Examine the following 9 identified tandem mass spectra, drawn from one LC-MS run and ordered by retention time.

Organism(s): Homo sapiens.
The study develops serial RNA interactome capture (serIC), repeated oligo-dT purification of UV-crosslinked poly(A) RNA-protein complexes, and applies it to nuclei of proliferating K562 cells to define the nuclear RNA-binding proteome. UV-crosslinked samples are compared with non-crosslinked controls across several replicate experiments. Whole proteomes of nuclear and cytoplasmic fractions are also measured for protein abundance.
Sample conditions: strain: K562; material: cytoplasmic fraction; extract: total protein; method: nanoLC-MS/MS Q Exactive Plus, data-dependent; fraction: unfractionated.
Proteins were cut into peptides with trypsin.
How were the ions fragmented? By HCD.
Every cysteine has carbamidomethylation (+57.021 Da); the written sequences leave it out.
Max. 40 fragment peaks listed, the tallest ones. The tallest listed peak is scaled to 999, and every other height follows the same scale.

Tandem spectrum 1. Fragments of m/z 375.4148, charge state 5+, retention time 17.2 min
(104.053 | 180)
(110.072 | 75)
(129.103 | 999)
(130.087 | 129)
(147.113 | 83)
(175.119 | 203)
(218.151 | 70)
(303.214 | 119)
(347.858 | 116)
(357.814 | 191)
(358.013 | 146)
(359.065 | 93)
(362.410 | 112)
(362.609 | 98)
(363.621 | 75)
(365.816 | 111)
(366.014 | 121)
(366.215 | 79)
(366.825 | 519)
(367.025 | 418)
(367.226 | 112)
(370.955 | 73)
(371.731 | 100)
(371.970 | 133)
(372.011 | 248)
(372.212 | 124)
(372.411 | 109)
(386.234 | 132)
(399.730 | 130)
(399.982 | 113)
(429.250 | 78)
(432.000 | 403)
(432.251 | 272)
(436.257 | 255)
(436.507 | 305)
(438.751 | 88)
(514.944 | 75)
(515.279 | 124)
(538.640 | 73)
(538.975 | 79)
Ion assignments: M immonium (104.05) | y1 (175.12) | y2 (303.21) | precursor-NH3^5 (372.01) | precursor-NH3^5 isotope (372.21) | precursor-NH3^5 2nd isotope (372.41) | y9^3 (386.23) | y10^3 (429.25) | y13^3 (538.64) | y13^3 isotope (538.98)
Leading candidate: MKEAKEKRQEQIAKR
Est. probability: 90%
Other contenders: none found
Modifications: none | Molecular formula: C78H141N27O24S | Precursor mass error: +0.7 ppm | Precursor neutral mass: 1872.038 Da

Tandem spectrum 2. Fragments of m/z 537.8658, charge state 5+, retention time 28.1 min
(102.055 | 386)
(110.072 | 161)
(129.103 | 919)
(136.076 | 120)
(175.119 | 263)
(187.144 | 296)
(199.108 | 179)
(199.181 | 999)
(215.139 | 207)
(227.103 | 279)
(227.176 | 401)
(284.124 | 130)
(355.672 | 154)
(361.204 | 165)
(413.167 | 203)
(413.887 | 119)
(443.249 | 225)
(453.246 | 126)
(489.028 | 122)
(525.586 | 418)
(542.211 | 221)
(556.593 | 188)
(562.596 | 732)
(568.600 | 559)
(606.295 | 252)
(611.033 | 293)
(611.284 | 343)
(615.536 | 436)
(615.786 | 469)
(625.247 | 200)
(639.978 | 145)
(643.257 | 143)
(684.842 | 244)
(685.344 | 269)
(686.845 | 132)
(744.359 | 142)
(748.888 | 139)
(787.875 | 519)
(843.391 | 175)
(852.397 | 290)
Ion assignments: E immonium (102.06) | H immonium (110.07) | y1 (175.12) | a2 (199.18) | b2 (227.18) | internal-PEG (284.12) | internal-PEGE (413.17) | y7^2 (443.25) | y13^3 (525.59) | internal-PEGEE (542.21) | y14^3 (568.60) | y15^3 (606.30) | y16^3 (639.98) | internal-PEGEET (643.26) | y11^2 (686.85) | y12^2 (744.36) | y13^2 (787.88) | b15^2 (843.39) | y14^2 (852.40)
Leading candidate: LLPEGEETLESDDEKDEHTSKKR
Est. probability: 90%
Other contenders: none found
Modifications: none | Molecular formula: C111H181N31O46 | Precursor mass error: +5.5 ppm | Precursor neutral mass: 2684.293 Da

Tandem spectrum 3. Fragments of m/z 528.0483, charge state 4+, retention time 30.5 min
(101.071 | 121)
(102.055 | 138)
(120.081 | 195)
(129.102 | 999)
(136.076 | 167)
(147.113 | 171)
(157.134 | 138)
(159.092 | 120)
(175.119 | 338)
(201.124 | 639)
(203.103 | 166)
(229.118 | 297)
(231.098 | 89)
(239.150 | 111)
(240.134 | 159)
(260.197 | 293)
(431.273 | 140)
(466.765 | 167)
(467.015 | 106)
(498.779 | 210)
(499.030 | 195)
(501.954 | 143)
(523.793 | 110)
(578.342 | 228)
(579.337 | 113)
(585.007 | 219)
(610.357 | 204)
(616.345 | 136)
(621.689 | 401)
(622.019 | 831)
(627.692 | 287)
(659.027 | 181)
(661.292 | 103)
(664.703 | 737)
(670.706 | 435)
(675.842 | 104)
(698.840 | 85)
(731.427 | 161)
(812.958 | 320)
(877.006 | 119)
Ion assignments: Q immonium (101.07) | E immonium (102.06) | F immonium (120.08) | Y immonium (136.08) | y1 (175.12) | a2 (201.12) | b2 (229.12) | y3 (431.27) | precursor-NH3^4 (523.79) | y4 (578.34) | y13^3 (585.01) | y9^2 (610.36) | y14^3 (627.69) | y15^3 (670.71) | y11^2 (731.43) | y12^2 (812.96) | y13^2 (877.01)
Leading candidate: VEQKYNKLRQPFFQKR
Est. probability: 99%
Other contenders: none found
Modifications: none | Molecular formula: C97H153N29O24 | Precursor mass error: -0.1 ppm | Precursor neutral mass: 2108.164 Da

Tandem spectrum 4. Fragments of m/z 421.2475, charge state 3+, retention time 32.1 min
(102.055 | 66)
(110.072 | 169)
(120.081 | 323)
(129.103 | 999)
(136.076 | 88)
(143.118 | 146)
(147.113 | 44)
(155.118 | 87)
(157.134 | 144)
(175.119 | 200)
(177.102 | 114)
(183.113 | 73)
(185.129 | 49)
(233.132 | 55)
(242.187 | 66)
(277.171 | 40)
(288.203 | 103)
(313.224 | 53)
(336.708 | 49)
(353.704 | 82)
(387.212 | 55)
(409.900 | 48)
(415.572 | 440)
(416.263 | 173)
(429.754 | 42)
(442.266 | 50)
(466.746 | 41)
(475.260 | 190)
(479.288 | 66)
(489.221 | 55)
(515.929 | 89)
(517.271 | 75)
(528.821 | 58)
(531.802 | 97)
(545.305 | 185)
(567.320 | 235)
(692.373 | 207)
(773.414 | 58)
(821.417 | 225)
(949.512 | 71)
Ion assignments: E immonium (102.06) | F immonium (120.08) | internal-AL-CO (157.13) | y1 (175.12) | b2-NH3 (183.11) | internal-AL (185.13) | internal-LK (242.19) | b5-NH3^2 (277.17) | y2 (288.20) | b3 (313.22) | precursor-NH3^3 (415.57) | y3 (416.26) | internal-ALKE (442.27) | y7-NH3^2 (466.75) | y7^2 (475.26) | y8^2 (531.80) | y4 (545.31) | y9^2 (567.32) | y5 (692.37) | y6 (821.42) | y7 (949.51)
Leading candidate: KALKEFEQLR
Est. probability: 99%
Other contenders: none found
Modifications: none | Molecular formula: C57H96N16O16 | Precursor mass error: +1.3 ppm | Precursor neutral mass: 1260.721 Da

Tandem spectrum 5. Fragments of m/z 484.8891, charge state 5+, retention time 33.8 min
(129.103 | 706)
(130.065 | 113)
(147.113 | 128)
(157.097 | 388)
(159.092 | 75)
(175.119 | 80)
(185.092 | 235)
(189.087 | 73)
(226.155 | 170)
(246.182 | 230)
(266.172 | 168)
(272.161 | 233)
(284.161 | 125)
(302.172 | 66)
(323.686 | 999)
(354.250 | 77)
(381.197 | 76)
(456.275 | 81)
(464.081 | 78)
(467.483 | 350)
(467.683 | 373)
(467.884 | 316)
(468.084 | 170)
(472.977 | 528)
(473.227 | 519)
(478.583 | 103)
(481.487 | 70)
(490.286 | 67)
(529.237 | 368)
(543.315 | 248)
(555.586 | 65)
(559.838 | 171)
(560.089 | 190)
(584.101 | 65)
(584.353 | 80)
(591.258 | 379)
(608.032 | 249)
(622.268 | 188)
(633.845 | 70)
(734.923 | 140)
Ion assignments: y1-H2O (129.10) | y1 (147.11) | a2 (157.10) | b2 (185.09) | y2 (246.18) | y5^2 (272.16) | internal-STL-H2O (284.16) | internal-STL (302.17) | internal-PKK (354.25) | y22^5 (467.48) | y22^5 isotope (467.68) | y22^5 2nd isotope (467.88) | y22^5 3rd isotope (468.08) | precursor-NH3^5 (481.49) | y14^3 (490.29) | y5 (543.32) | y17^3 (608.03) | y14^2 (734.92)
Leading candidate: SPSTLLPKKPTAIKTEGKPAEVK
Est. probability: 90%
Other contenders: none found
Modifications: none | Molecular formula: C109H190N28O33 | Precursor mass error: +1.7 ppm | Precursor neutral mass: 2419.409 Da

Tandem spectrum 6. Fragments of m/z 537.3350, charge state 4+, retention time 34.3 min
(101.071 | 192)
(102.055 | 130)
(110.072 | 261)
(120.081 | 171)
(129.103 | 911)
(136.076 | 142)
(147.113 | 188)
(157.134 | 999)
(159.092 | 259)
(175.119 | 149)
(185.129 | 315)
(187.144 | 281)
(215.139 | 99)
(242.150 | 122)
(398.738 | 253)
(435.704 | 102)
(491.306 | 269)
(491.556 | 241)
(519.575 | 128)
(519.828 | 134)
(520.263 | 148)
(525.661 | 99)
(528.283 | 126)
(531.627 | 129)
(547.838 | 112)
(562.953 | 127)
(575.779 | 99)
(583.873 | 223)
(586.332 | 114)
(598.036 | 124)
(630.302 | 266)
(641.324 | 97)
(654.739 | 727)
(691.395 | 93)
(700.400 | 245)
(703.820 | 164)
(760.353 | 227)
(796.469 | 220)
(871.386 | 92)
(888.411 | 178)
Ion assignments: E immonium (102.06) | a2 (157.13) | y1 (175.12) | b2 (185.13) | b3 (242.15) | y7^2 (398.74) | y18^4 (491.31) | y18^4 isotope (491.56) | y19^4 (519.58) | y19^4 isotope (519.83) | y10^2 (547.84) | y5 (586.33) | y16^3 (598.04) | y18^3 (654.74) | y7 (796.47)
Leading candidate: AIGLKLRGKDIGKPIEKGPR
Est. probability: 90%
Other contenders: none found
Modifications: none | Molecular formula: C96H172N30O25 | Precursor mass error: -0.0 ppm | Precursor neutral mass: 2145.311 Da

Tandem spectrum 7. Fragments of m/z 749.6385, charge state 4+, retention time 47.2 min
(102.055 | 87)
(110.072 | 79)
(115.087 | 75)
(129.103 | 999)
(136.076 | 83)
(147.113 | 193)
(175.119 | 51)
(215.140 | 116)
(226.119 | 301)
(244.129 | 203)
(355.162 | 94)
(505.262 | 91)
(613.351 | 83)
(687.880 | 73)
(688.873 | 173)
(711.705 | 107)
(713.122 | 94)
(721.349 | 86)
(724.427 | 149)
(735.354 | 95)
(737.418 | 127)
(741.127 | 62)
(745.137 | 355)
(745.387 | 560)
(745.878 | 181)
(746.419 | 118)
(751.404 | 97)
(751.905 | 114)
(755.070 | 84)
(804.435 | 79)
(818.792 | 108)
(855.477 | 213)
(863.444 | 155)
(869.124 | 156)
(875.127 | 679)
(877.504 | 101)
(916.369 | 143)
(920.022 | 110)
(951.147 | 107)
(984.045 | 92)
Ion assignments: a1 (102.06) | y1-H2O (129.10) | y1 (147.11) | y4-H2O^2 (244.13) | b3-H2O (355.16) | y4 (505.26) | y15^3 (613.35) | b18^3 (711.71) | y12^2 (724.43) | y6 (735.35) | precursor-H2O^4 (745.14) | precursor-NH3^4 (745.39) | y20^3 (804.44) | y14^2 (855.48) | y7 (863.44) | y22^3 (875.13) | b8 (916.37) | y16^2 (984.05)
Leading candidate: [Acetyl]-SDKPDMAEIEKFDKSKLKKTETQEK
Est. probability: 90%
Other contenders: none found
Modifications: acetylation on the N-terminus | Molecular formula: C129H215N33O46S | Precursor mass error: +1.0 ppm | Precursor neutral mass: 2994.525 Da

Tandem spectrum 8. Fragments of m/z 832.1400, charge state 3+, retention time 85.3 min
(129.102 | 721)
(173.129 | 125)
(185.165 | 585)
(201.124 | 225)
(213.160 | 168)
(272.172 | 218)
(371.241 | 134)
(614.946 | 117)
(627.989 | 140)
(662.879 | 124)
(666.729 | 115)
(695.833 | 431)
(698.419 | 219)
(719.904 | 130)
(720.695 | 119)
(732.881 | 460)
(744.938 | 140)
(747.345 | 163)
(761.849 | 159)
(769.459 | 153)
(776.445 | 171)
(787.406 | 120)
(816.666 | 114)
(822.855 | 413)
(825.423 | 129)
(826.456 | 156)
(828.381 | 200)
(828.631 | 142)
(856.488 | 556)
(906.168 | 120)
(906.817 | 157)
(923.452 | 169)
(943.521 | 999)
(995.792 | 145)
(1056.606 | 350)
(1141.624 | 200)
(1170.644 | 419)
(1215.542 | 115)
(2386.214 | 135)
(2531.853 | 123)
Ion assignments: internal-TV-CO (173.13) | a2 (185.17) | internal-TV (201.12) | b2 (213.16) | y2 (272.17) | y3 (371.24) | b13^2 (662.88) | y6 (698.42) | b14^2 (719.90) | y7 (769.46) | b15^2 (776.45) | precursor-NH3^3 (826.46) | y8 (856.49) | y9 (943.52) | y10 (1056.61) | y22^2 (1141.62) | y11 (1170.64)
Leading candidate: VIGKGGKTVNELQNLSSAEVVVPR
Est. probability: 90%
Other contenders: none found
Modifications: none | Molecular formula: C108H188N32O35 | Precursor mass error: +2.7 ppm | Precursor neutral mass: 2493.398 Da

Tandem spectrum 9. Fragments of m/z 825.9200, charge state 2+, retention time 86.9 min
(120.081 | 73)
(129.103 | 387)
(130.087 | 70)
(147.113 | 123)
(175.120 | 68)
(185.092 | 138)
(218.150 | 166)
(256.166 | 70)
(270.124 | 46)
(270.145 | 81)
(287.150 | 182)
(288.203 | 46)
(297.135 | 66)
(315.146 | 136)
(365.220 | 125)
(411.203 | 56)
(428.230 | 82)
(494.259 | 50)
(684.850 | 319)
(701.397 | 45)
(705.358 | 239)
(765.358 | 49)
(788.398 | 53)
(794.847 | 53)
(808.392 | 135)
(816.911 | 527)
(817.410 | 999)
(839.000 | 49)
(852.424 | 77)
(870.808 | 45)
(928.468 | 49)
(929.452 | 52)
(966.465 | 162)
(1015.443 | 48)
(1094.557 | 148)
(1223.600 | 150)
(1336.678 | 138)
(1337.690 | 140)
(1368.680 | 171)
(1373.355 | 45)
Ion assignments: F immonium (120.08) | y1-H2O (129.10) | y1-NH3 (130.09) | y1 (147.11) | y2 (218.15) | a2 (287.15) | b2-H2O (297.14) | b2 (315.15) | y3 (365.22) | b3-NH3 (411.20) | b3 (428.23) | y4 (494.26) | y6 (705.36) | precursor-H2O^2 (816.91) | precursor-NH3^2 (817.41) | y7 (852.42) | b7-H2O (928.47) | b7-NH3 (929.45) | y8 (966.47) | y9 (1094.56) | y10 (1223.60) | y11 (1336.68) | y11 isotope (1337.69)
Leading candidate: QWLEKNFPNEFAK
Est. probability: 99%
Other contenders: none found
Modifications: none | Molecular formula: C78H111N19O21 | Precursor mass error: +3.2 ppm | Precursor neutral mass: 1649.825 Da